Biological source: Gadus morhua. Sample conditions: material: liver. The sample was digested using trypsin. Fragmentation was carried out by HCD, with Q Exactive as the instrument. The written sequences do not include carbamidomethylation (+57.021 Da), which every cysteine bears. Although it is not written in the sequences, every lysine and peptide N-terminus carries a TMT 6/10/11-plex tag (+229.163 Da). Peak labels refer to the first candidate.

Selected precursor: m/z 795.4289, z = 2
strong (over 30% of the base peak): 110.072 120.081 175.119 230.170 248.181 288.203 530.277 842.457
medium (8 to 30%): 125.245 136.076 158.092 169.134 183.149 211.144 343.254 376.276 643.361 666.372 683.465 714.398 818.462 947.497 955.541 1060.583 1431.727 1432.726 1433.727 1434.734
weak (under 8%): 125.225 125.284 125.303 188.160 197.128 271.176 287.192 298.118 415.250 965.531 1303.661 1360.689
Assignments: y1-NH3 at 158.092 | y1 at 175.119 | tag ion at 230.170 | y2-NH3 at 271.176 | b1 at 287.192 | y2 at 288.203 | b2 at 415.250 | b3 at 530.277 | b4 at 643.361 | b5 at 714.398 | b6 at 842.457 | y8 at 947.497 | b7 at 955.541 | y9 at 1060.583 | y11 at 1303.661
Proposed sequence: GQDLAQIMSEIR [0.99]
PTMs: only the fixed ones
Mass error: -0.8 ppm
Bond coverage: 9 of 11
Precursor neutral mass: 1588.843 Da
Stretches of unproven order: M8-E10